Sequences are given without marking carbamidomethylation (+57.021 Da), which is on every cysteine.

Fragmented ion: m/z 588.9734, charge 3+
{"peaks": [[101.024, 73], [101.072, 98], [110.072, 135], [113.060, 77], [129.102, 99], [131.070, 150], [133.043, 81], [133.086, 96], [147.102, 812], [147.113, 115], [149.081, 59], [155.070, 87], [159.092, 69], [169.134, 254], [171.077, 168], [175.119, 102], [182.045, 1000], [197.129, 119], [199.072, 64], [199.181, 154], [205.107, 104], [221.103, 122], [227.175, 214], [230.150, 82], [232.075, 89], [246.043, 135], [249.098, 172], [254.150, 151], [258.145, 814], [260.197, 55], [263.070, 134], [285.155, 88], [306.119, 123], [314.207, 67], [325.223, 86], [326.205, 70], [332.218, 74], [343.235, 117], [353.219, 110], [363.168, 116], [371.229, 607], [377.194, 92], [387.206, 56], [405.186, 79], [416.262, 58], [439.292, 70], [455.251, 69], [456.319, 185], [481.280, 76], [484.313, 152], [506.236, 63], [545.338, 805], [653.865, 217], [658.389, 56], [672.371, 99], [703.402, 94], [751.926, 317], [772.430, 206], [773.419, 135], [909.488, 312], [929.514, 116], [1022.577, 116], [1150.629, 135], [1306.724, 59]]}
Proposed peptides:
* DM[Oxidation]PVGVQIHNIELQR, secure, 99%
Calculated mass: 1763.8989 Da
Share of listed intensity explained: 20%
Backbone bonds with an ion: 10 of 14
Measured neutral mass: 1763.898 Da
Residues whose order the peaks leave open: D1-M2, G5-V6, I11-E12, L13-Q14
Fragment ions: imm. Q 101.072, imm. H 110.072, y1 175.119, b2-CH4SO 199.072, b2 263.070, y3 416.262, y7^2+ 455.251, y11^2+ 653.865, y5 658.389, y12^2+ 703.402, y13^2+ 751.926, y6 772.430, y7 909.488, y8 1022.577, y9 1150.629, y11 1306.724

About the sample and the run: Enzyme: trypsin. Setup: Q Exactive HF, HCD.